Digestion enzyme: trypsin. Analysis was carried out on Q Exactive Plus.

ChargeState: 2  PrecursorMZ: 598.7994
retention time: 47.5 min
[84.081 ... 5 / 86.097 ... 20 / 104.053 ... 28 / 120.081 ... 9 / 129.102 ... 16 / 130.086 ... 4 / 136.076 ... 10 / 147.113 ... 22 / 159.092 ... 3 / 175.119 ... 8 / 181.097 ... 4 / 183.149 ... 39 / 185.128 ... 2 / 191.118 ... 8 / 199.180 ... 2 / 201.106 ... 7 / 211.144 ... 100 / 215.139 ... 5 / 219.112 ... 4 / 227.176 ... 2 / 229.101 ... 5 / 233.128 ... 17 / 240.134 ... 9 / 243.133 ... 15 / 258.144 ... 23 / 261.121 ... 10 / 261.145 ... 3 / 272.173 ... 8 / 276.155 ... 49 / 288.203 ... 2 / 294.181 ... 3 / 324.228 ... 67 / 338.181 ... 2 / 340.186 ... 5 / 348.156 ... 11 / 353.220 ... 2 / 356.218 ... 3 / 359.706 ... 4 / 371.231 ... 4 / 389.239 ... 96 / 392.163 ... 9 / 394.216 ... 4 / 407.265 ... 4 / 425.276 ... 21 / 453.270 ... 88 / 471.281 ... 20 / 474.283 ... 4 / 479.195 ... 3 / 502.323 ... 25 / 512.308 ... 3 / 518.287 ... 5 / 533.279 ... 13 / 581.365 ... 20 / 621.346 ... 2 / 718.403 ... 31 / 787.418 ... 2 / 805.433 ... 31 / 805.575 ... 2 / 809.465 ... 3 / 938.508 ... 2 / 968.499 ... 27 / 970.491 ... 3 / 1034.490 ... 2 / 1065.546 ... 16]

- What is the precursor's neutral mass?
  In daltons, 1195.584, from (m/z − 1.00728) × 2.

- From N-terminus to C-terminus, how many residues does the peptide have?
  It contains 9 residues.

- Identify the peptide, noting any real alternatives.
  MPYSPFWIR - 99%

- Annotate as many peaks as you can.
  Imm-L/I 86.10
Imm-M 104.05
Imm-F 120.08
Imm-Y 136.08
Imm-W 159.09
y1 175.12
a2 201.11
b2 229.10
y2 288.20
internal-PYS 348.16
y5^2 359.71
b3 392.16
y6-H2O^2 394.22
y3 474.28
b4 479.20
y8^2 533.28
y4 621.35
y5 718.40
y6-H2O 787.42
y6 805.43
y7 968.50
y8 1065.55